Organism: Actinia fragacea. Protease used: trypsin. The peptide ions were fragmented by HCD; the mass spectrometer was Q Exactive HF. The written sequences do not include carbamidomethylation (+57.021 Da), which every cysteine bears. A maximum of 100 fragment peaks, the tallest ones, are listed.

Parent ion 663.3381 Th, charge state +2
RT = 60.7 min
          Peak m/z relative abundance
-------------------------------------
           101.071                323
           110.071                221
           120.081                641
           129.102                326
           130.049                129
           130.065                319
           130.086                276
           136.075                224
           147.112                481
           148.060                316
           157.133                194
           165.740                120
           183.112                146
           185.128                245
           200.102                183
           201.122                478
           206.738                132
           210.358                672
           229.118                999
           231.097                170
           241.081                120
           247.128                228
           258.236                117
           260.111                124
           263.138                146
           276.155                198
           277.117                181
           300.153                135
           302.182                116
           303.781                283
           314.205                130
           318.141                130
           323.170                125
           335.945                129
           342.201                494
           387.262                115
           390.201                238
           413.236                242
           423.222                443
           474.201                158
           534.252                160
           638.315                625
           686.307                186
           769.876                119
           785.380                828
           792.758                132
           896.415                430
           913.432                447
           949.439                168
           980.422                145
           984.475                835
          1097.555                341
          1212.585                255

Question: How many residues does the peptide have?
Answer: Residue count: 11.

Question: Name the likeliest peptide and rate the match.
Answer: LDLAQFSQFQ[+0.9840]K
Assignment confidence: 0.99

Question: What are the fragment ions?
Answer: y1 147.112; y2 276.155; y3 423.222; y5 638.315; y6 785.380; y7 913.432; y8 984.475; y9 1097.555; y10 1212.585; b2 229.118; b3 342.201; b4 413.236; y1-H2O 129.102; y1-NH3 130.086; y4-NH3 534.252; y7-NH3 896.415; a2 201.122; a3 314.205; int. LA-CO 157.133; int. LA 185.128; int. AQ 200.102; int. FQ[+0.9840] 277.117; int. DLA 300.153; Q immonium 101.071; F immonium 120.081

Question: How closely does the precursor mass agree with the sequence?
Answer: A theoretical m/z of 663.3404 puts the error at -3.5 ppm.

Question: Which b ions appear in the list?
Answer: b2, b3 and b4.

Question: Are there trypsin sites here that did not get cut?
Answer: Zero.

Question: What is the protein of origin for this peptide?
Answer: Trichohyalin-like isoform X1 (LOC116302387, A0A6P8IMB6, Actinia tenebrosa), residues 1810 to 1820.